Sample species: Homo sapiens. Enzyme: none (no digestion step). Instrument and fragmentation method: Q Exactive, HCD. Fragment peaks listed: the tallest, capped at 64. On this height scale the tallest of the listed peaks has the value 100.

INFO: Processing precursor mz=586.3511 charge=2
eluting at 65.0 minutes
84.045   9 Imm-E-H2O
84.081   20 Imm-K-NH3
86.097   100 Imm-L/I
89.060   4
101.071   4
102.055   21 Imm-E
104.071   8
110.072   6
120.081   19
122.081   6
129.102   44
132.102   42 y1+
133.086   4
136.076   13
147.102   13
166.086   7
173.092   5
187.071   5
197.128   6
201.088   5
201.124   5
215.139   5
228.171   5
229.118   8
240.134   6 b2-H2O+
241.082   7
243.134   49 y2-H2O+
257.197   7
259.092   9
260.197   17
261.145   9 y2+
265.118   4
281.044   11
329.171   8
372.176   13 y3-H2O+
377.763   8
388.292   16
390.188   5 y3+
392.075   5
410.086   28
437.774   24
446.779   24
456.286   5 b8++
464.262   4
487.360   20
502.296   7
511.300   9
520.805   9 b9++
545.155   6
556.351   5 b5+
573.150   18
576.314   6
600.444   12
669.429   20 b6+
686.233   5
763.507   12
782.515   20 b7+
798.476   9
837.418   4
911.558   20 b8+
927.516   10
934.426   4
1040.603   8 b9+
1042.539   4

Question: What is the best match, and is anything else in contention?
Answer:
- KEKVAIIEEL, confident, 98%

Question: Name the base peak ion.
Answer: The ion Imm-L/I gives the peak at m/z 86.097; it corresponds to the immonium ion of leucine or isoleucine.

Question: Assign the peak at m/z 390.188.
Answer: The peak at m/z 390.188 is the ion y3+, which here means the last 3 residues (EEL), charge 1+.